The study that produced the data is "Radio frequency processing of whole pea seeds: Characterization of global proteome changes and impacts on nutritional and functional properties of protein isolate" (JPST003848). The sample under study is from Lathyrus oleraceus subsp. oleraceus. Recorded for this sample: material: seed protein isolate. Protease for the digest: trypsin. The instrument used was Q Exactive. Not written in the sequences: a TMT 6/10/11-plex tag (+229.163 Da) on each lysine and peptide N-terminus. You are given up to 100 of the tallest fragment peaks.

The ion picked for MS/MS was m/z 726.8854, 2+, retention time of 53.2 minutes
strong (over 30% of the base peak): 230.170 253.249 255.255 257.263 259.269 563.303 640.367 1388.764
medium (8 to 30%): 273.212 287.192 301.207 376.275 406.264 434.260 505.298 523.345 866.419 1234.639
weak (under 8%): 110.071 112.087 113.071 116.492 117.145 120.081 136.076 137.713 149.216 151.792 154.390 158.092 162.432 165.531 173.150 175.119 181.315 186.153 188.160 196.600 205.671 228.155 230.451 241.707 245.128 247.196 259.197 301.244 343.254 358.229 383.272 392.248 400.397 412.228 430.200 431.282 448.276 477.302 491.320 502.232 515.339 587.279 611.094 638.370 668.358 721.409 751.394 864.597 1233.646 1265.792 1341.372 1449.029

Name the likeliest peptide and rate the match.
GFAYM[Oxidation]DFK
Assignment confidence: 99%

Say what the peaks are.
immonium F at 120.081, immonium Y at 136.076, whole tag at 230.170, a1 at 259.197, b1 at 287.192, y1 at 376.275, a2 at 406.264, b2 at 434.260, a3 at 477.302, b3 at 505.298, y2 at 523.345, y3 at 638.370, a4 at 640.367, b4 at 668.358, y4-CH4SO at 721.409, b5-CH4SO at 751.394, b6-CH4SO at 866.419